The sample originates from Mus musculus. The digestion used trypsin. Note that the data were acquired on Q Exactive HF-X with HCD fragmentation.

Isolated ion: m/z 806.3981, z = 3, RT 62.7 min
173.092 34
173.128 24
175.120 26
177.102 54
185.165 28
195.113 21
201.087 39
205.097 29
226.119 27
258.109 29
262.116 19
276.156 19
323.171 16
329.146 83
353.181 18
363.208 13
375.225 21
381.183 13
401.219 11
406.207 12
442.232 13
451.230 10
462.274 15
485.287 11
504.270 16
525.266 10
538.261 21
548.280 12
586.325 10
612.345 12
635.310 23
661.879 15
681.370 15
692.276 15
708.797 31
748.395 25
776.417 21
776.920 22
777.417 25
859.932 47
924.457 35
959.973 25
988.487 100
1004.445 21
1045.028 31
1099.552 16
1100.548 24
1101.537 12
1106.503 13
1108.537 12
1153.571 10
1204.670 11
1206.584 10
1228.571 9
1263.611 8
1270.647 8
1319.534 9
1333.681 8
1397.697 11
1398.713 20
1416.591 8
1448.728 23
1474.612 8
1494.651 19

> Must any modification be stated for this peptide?
No, there is none to report.

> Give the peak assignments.
988.487 (y18^2), 329.146 (b3), 859.932 (y15^2), 201.087 (b2), 924.457 (y16^2), 173.092 (a2), 1045.028 (y19^2), 258.109 (internal-EQ), 748.395 (y6), 959.973 (y17^2), 1100.548 (y20-NH3^2), 635.310 (y5), 1448.728 (y12), 375.225 (y3), 276.156 (y2), 504.270 (y4), 442.232 (b4), 1204.670 (y10), 1333.681 (y11)

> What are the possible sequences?
AEQLGAEGNVDESQKILMEVEK (prob. 0.99)

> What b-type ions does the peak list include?
b2, b3 and b4.

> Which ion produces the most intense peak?
mz=988.487; ion=y18^2; description=the last 18 residues (GAEGNVDESQKILMEVEK), charge 2+

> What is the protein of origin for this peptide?
Putative RNA-binding protein Luc7-like 1 (Luc7l, Q9CYI4), residues 140 to 161.